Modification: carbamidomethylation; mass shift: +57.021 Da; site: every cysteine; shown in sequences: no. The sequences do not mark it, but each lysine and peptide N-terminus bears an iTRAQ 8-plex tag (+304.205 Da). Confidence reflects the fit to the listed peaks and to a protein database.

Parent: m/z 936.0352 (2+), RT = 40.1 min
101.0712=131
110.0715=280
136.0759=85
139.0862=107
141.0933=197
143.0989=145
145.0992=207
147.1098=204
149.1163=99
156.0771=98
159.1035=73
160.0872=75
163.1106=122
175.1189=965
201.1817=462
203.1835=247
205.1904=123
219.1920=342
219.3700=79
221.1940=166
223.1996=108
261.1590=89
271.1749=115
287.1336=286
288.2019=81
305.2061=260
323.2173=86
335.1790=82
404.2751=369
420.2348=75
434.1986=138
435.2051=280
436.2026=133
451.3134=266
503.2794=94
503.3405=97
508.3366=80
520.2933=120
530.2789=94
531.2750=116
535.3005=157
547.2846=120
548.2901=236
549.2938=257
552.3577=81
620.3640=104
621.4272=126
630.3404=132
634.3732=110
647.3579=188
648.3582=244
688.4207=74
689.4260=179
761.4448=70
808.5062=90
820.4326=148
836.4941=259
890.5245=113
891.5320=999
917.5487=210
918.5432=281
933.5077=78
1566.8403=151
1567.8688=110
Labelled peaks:
451.3134 y1+
508.3366 y2+
621.4272 y3+
535.3005 b2+
634.3732 b3+
820.4326 b5+
933.5077 b6+
First choice: TEVGEITTDLGK [very likely]
Molecular formula: C67[13C]14H139N19[15N]2O28
Monoisotopic mass: 1870.0509 Da
Error: +2.7 ppm
Matched intensity: 8%
Bonds covered: 7 of 11
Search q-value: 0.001
Protein match: FACT complex subunit (C7M84_018023, A0A3R7P8T5)
Taxon: Penaeus vannamei
Measured neutral mass: 1870.056 Da
Residues the ladder does not order: T1-E2, G4-E5, T7-D9

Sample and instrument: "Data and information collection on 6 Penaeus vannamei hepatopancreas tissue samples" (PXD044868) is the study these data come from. This one is from Penaeus vannamei. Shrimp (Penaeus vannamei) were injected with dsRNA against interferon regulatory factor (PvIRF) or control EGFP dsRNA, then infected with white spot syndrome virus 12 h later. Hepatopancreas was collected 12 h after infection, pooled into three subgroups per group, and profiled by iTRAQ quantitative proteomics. Experimental condition: material: hepatopancreas; treatment: white spot syndrome virus infection; time: 12 h post infection. The proteins underwent trypsin digestion. MS used: Q Exactive HF.